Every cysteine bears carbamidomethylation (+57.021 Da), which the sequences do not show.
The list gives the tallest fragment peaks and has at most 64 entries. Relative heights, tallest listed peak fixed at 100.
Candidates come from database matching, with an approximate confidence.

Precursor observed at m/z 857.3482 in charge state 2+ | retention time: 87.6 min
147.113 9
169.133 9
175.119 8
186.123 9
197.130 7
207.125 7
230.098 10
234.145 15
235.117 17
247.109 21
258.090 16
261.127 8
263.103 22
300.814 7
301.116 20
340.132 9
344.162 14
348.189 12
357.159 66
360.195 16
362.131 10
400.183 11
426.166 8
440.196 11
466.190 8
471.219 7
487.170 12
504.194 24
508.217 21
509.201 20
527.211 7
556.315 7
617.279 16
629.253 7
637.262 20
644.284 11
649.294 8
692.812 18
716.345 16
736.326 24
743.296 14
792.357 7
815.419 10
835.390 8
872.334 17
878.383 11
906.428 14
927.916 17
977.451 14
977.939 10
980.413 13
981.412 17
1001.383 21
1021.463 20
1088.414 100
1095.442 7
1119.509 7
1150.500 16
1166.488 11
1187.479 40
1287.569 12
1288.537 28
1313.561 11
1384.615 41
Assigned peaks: y1 +R (175.119); y3 +MC (466.190); y4 +Y (629.253); y5 +N (743.296); y6 +E (872.334); y7 +E (1001.383); y8 +S (1088.414); y9 +V (1187.479); y10 +T (1288.537); b2 +FD (263.103); b3 +Y (426.166); b4 +T (527.211); b4-H2O (509.201)
Ranking:
1) FDYTVSEENYMCR [99%]
PTMs: only the fixed ones
Precursor mass error: +0.5 ppm
Explained intensity: 29%
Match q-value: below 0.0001
Protein match: Glucosamine 6-phosphate N-acetyltransferase (Gnpnat1, A6KDZ8)
Observed mass: 1712.682 Da

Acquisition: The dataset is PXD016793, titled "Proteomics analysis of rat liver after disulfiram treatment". Sample source (organism): Rattus norvegicus. Liver homogenized in sodium deoxycholate buffer, reduced/alkylated (TCEP, chloroacetamide), trypsin digested, SDB-RPS StageTip cleanup; nanoLC C18 120 min gradient, Q Exactive HF-X DDA top20 HCD positive mode; MaxQuant LFQ. Sample details: strain: Sprague-Dawley; material: liver; treatment: none (standard diet alone); dose: 0 mg/kg body weight; medium: standard diet; time: 12 weeks. The enzyme used for digestion was trypsin. Fragmented by HCD.